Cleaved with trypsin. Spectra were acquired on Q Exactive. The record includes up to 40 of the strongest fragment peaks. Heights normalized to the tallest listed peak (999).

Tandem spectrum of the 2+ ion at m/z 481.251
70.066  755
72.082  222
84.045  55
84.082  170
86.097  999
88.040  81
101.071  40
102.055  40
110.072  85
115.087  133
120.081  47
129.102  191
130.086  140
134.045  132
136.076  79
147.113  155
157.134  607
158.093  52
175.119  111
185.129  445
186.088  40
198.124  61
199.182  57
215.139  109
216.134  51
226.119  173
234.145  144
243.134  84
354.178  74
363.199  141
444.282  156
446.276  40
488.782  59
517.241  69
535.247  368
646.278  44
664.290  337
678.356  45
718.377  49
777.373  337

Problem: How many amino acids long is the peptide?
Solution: It contains 9 residues.

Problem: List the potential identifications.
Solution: ALLEGDTSR [0.99]

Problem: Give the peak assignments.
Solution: 84.045 -> Imm-E-H2O, 86.097 -> Imm-L/I, 88.040 -> Imm-D, 102.055 -> Imm-E, 157.134 -> a(2), 158.093 -> y(1)-NH3, 175.119 -> y(1), 185.129 -> b(2), 215.139 -> int. LE-CO, 243.134 -> int. LE, 363.199 -> y(3), 517.241 -> y(5)-H2O, 535.247 -> y(5), 646.278 -> y(6)-H2O, 664.290 -> y(6), 777.373 -> y(7)

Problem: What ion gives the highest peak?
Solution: The peak at m/z 86.097 belongs to Imm-L/I, i.e. the immonium ion of leucine or isoleucine.

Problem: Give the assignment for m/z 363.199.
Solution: m/z 363.199 is labelled y(3), which refers to the last 3 residues (TSR), charge 1+.

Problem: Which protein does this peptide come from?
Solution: Putative pre-16S rRNA nuclease (Pden_0510, A1AZC8), residues 120 to 128.

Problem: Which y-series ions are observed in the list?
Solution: y1, y3, y5, y6 and y7.